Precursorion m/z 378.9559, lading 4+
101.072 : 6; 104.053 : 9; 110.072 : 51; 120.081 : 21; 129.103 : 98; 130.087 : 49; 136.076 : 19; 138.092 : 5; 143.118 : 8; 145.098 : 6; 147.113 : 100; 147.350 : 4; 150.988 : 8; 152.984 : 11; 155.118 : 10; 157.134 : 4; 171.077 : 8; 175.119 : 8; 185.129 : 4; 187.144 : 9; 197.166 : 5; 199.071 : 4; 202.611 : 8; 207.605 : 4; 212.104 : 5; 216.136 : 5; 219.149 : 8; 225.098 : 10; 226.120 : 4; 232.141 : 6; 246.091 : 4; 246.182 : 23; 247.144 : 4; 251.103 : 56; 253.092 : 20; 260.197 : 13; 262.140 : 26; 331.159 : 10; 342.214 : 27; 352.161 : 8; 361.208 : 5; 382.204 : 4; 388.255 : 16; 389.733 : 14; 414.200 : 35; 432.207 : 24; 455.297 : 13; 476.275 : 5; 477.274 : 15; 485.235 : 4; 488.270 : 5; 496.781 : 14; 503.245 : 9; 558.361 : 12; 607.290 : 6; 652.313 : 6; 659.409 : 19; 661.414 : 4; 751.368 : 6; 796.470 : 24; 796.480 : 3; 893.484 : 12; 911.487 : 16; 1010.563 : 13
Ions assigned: y1 147.113, y2 260.197, y4 388.255, y6 558.361, y7 659.409, y8 796.470, y9 911.487, y10 1010.563, y11^3+ 361.208, b2 216.136, b3 331.159, b4 432.207, b5 503.245, y1-H2O 129.103, y1-NH3 130.087, y8-H2O^2+ 389.733, y9-H2O 893.484, y10-H2O^2+ 496.781, b4-H2O 414.200, b4-H2O^2+ 207.605, b5-H2O 485.235, int AI-CO 157.134, int AI 185.129, int DH-CO 225.098, int DH 253.092, int VDH 352.161, imm H 110.072
Candidates, best first:
1. KSDTAVDHTGLGAIK | 50%
2. KSDTAVDHTGIGAIK | 50%
I/L variants: identical fragment masses.
Observed mass: 1511.794 Da

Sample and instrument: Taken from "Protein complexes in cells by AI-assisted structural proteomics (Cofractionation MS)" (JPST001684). Sample from Bacillus subtilis subsp. subtilis str. 168. Conditions of this sample: strain: 168. Proteins were digested with trypsin. Spectrometer: Q Exactive.